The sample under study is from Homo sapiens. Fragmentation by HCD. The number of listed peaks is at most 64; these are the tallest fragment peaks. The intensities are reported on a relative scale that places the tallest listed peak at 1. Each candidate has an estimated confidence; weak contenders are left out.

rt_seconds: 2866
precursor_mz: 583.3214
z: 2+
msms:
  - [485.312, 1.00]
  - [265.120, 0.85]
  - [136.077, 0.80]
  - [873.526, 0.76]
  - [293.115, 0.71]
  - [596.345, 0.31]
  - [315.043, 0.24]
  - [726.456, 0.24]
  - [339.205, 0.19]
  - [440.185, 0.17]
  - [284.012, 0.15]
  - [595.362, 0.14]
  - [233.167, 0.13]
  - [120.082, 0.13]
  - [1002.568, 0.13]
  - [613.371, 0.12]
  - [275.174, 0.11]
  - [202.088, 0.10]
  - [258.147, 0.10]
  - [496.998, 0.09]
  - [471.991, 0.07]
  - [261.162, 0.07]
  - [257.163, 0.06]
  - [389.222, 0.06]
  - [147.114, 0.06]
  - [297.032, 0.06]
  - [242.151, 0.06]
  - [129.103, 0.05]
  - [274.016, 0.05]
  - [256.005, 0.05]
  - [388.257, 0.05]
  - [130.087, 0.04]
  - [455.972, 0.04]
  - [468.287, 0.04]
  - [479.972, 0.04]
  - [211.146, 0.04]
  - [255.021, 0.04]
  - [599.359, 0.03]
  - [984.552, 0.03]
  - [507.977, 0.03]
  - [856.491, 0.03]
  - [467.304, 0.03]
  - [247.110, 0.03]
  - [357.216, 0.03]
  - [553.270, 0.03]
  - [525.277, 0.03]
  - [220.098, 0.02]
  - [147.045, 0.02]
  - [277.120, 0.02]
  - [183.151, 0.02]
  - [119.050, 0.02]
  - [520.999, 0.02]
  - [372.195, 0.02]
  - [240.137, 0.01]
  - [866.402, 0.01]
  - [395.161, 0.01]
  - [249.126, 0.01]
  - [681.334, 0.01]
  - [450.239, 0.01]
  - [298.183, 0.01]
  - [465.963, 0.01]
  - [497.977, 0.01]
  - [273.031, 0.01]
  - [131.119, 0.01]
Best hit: YEFLQPLQK
Probability: 0.99
Lower-ranked matches: none found
Molecular formula: C56H84N12O15
Calculated monoisotopic mass: 1164.6179 Da
Share of listed intensity explained: 82%
Protein match: Sterile alpha motif domain-containing protein 15 (SAMD15, Q9P1V8)
Taxon: Homo sapiens
Measured neutral mass: 1164.628 Da
Peak labels:
y1 +K: 147.114
y2 +Q: 275.174
y3 +L: 388.257
y4 +P: 485.312
y5 +Q: 613.371
y6 +L: 726.456
y7 +F: 873.526
y8 +E: 1002.568
b2 +YE: 293.115
b3 +F: 440.185
b4 +L: 553.270
b5 +Q: 681.334
y1-H2O: 129.103
y1-NH3: 130.087
y2-H2O: 257.163
y2-NH3: 258.147
y4-H2O: 467.304
y4-NH3: 468.287
y5-NH3: 596.345
y7-NH3: 856.491
y8-H2O: 984.552
a2: 265.120
a4: 525.277
int. PL-CO: 183.151
int. PL: 211.146
int. FL-CO: 233.167
int. LQ: 242.151
int. EF-CO: 249.126
int. FL: 261.162
int. EF: 277.120
int. LQP: 339.205
int. FLQ: 389.222
F immonium: 120.082
Y immonium: 136.077